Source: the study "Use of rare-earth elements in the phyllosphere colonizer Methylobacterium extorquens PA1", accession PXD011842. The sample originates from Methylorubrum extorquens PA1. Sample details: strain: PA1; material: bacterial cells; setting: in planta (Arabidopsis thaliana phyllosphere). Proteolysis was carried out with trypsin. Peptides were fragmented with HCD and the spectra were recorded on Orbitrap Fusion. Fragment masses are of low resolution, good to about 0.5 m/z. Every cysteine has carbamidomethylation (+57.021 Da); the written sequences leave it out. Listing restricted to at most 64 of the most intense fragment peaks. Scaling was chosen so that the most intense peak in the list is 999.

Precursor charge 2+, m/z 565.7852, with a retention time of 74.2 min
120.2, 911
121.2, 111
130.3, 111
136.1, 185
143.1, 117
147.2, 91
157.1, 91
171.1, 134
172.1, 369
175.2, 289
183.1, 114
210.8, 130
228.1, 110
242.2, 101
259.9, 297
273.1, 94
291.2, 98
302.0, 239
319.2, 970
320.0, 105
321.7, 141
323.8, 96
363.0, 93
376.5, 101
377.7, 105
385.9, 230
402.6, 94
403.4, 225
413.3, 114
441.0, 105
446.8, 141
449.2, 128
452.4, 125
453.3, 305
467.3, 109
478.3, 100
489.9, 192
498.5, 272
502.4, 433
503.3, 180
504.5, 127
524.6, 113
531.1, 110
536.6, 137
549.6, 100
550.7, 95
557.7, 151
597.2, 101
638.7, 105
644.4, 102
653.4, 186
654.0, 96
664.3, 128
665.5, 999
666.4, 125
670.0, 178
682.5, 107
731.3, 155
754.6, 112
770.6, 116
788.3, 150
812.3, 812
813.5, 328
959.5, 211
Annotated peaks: [(120.2, "immonium F"), (136.1, "immonium Y"), (157.1, "y1-H2O"), (172.1, "b2"), (175.2, "y1"), (291.2, "a3"), (302.0, "b3-NH3"), (319.2, "b3"), (403.4, "y3"), (449.2, "b4-NH3"), (502.4, "y4"), (503.3, "y4 isotope"), (665.5, "y5"), (666.4, "y5 isotope"), (812.3, "y6"), (813.5, "y6 isotope"), (959.5, "y7")]
Best candidate: NGFFYVLDR (confident)
Molecular formula: C54H75N13O14 | Precursor mass error: +0.2 ppm | Cleavages seen: 6 of 8 | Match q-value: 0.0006 | Order not fixed by the main ion series: N1-G2, L7-D8